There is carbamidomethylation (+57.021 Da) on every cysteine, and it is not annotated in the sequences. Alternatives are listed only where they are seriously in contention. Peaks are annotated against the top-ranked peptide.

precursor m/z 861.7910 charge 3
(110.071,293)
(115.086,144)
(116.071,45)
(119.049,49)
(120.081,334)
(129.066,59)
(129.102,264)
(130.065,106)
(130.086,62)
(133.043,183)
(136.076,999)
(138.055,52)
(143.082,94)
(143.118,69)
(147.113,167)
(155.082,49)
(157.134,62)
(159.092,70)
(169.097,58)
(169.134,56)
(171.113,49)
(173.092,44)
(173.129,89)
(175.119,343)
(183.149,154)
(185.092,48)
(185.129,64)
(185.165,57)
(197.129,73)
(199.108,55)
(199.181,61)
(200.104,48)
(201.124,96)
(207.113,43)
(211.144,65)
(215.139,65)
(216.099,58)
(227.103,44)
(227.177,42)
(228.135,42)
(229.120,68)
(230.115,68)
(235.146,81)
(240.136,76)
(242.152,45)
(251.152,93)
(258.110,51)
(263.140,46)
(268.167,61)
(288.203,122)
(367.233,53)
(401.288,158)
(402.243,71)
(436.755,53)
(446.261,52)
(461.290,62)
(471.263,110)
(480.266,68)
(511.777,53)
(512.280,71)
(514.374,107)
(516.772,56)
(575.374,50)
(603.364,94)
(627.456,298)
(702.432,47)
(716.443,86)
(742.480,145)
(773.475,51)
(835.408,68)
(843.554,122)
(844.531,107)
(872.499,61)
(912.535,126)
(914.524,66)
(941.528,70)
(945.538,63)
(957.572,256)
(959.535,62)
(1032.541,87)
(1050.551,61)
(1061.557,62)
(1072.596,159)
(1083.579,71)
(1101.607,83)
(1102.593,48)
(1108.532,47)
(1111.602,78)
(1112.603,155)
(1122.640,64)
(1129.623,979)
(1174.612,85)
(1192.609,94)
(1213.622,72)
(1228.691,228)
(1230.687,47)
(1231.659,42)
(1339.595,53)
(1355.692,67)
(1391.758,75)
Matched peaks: 136.08 Imm-Y | 1129.62 y10+ | 175.12 y1+ | 627.46 y5+ | 110.07 Imm-H | 957.57 y8+ | 1228.69 y11+ | 133.04 Imm-C(cam) | 1072.60 y9+ | 401.29 y3+ | 1112.60 y10-NH3+ | 183.15 int(PI-CO) | 742.48 y6+ | 115.09 a2+ | 288.20 y2+ | 514.37 y4+ | 201.12 int(DL-CO) | 143.08 b2+ | 603.36 b6+ | 1192.61 b12+ | 251.15 int(IH) | 716.44 b7+ | 1174.61 b12-H2O+ | 235.15 int(YV-CO) | 1111.60 y10-H2O+ | 240.14 b3+ | 1391.76 y12+ | 143.12 int(LG-CO) | 229.12 int(DL) | 230.12 int(GAT) | 1355.69 b13+ | 211.14 int(PI) | 945.54 b10+ | 461.29 int(PIIH) | 1050.55 y19-H2O++ | 199.18 int(II-CO) | 129.07 int(GA) | 169.10 int(AP) | 216.10 int(NT) | 773.48 b8+ | 171.11 int(LG) | 155.08 int(AT-H2O) | 263.14 int(YV) | 242.15 int(LGA) | 173.09 int(AT) | 227.18 int(II)
What it could be:
1) AAPIIHLGATSCYVGDNTDLIILR: 99%
Precursor error: -0.6 ppm | Bonds covered: 17 of 23 | Measured neutral mass: 2582.351 Da | Order taken from the database: I4-H6, A9-T10, S11-C12, N17-T18

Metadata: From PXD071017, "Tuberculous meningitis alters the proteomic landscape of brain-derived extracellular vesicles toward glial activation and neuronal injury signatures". The sample comes from Oryctolagus cuniculus. Sample conditions: material: brain-derived extracellular vesicles. The proteins underwent trypsin digestion. Tandem mass spectra were obtained on Orbitrap Exploris 240.